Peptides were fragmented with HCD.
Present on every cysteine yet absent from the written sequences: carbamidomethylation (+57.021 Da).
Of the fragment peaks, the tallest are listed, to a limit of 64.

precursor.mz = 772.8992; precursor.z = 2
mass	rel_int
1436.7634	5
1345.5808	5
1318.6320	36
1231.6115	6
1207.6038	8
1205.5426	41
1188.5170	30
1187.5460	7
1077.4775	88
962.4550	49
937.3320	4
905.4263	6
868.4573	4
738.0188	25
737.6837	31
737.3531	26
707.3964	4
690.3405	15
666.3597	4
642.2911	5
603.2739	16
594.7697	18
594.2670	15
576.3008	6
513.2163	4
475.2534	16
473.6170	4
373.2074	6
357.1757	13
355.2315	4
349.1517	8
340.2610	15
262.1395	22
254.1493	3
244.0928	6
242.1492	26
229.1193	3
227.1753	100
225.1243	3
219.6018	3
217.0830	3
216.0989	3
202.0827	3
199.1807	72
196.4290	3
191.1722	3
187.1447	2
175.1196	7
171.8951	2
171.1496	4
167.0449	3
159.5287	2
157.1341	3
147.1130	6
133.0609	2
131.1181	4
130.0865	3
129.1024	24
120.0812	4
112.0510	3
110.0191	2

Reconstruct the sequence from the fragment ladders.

The neutral mass of the precursor (m/z 772.8992, 2+) is 1543.784 Da.

Take water plus a proton (19.018) as the start and read the y series from the C-terminus:
y1 147.1130: +128.0952 = K
y2 262.1395: +115.0265 = D
y4 475.2534: +213.1139 = a gap that could be G + R, or N + V
y5 576.3008: +101.0474 = T
y6 690.3405: +114.0397 = N
y8 905.4263: +215.0858 = a gap that could be N + T, or Q + S
y9 962.4550: +57.0287 = G
y10 1077.4775: +115.0225 = D
y11 1205.5426: +128.0651 = Q
y12 1318.6320: +113.0894 = L/I
From the last y ion to the intact peptide (MH+): 226.16 = tentatively L/I + L/I

b series (read from the N-terminus; start 1.007, a proton):
b2 227.1753: +226.1680 = tentatively L/I + L/I
b3 340.2610: +113.0857 = L/I

Together the steps give <226.1680>LQDG<215.0858>NT<213.1139>DK, with each open stretch written as its mass. L stands for leucine or isoleucine, which have the same mass.

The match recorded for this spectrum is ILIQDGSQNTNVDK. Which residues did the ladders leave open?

IL weighs 226.168, for the gap of 226.1680.
SQ weighs 215.091, for the gap of 215.0858.
NV weighs 213.111, for the gap of 213.1139.
Peptide mass: 1543.784 Da (calculated).

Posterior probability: 99%
Peak assignments:
147.1130 y1
262.1395 y2
475.2534 y4
576.3008 y5
690.3405 y6
905.4263 y8
962.4550 y9
1077.4775 y10
1205.5426 y11
603.2739 y11^2
1318.6320 y12
227.1753 b2
340.2610 b3
129.1024 y1-18
130.0865 y1-17
1187.5460 y11-18
1188.5170 y11-17
594.2670 y11-18^2
594.7697 y11-17^2
199.1807 a2
216.0989 internal SQ
242.1492 internal IQ
244.0928 internal QD
355.2315 internal LIQ
357.1757 internal IQD